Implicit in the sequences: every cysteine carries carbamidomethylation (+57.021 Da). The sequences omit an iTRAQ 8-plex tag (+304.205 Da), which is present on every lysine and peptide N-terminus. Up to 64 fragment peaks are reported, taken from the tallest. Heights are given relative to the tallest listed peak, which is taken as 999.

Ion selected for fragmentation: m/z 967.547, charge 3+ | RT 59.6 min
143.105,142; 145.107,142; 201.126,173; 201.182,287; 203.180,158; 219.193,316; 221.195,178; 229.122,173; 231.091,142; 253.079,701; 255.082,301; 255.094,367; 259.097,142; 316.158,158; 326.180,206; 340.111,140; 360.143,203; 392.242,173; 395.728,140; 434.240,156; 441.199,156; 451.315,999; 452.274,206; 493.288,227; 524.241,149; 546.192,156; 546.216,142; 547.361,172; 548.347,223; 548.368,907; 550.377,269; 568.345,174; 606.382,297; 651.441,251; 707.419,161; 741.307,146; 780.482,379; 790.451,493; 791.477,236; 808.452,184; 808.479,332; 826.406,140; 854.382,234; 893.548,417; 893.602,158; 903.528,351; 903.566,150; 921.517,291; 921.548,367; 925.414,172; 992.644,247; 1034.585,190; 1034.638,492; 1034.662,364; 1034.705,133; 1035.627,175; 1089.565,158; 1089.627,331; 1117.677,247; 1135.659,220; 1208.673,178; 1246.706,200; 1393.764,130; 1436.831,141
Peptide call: STLTTLITEEADISEVIETVK
Estimated probability: 0.99
Next best: none found
Modifications: only the fixed ones; Intensity explained: 41%; From protein: W2 domain-containing protein (Ahy_A09g043915, A0A445BJG7); Species: Arachis hypogaea; Measured neutral mass: 2899.619 Da; Order not shown by the fragments: D12-I13, S14-E15
Fragment annotation: 451.315 is y1; 790.451 is b5-H2O; 1034.638 is b7; 893.548 is y5; 780.482 is y4; 921.548 is b6; 903.528 is b6-H2O; 808.479 is b5; 606.382 is b3; 550.377 is y2; 651.441 is y3; 992.644 is y6; 1117.677 is b8-H2O; 493.288 is b2; 1135.659 is b8; 1246.706 is b9-H2O; 1208.673 is y8; 392.242 is b1; 707.419 is b4; 1436.831 is y10; 1393.764 is b10

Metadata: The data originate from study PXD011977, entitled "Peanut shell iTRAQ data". The sample was prepared from Arachis hypogaea. Experimental condition: run type: fraction series; material: shell; extract: high-pH reversed-phase peptide fraction; itraq channels: mixed treatment conditions. Proteins were digested with trypsin. Which instrument? TripleTOF 5600.